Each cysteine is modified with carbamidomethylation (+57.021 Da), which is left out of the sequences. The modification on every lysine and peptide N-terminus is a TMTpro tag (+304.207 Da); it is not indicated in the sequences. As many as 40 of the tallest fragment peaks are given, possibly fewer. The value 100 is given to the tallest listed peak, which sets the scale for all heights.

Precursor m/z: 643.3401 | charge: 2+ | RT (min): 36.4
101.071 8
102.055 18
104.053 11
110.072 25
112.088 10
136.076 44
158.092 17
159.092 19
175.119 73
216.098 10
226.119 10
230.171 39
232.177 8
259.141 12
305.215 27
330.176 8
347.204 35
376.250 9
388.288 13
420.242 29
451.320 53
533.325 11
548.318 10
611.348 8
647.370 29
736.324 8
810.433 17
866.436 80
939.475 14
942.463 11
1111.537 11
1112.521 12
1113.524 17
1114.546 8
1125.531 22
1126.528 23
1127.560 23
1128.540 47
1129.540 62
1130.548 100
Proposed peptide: DLNYEATR [99%]
Chemical formula: C49[13C]7H89N13[15N]2O19
Monoisotopic mass: 1284.6635 Da
Mass error: +1.7 ppm
Fragment matches: 866.44 = y7, 175.12 = y1, 136.08 = Y immonium, 347.20 = y3, 647.37 = b3, 420.24 = b1, 305.22 = tag ion, 102.06 = E immonium, 158.09 = y1-17, 810.43 = b4, 939.48 = b5, 259.14 = y2-17, 533.33 = b2, 112.09 = R-17 immonium, 736.32 = y6-17, 330.18 = y3-17

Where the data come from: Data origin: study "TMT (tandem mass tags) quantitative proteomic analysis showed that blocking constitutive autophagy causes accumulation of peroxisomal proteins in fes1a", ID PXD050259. This sample is of Arabidopsis thaliana origin. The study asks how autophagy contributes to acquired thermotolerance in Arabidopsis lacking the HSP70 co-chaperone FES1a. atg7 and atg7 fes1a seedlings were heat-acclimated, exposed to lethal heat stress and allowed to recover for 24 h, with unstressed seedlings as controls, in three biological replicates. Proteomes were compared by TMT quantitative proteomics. Recorded for this sample: material: seedlings; medium: MS solid medium. Protease used: trypsin. Instrument and fragmentation method: Q Exactive HF, HCD.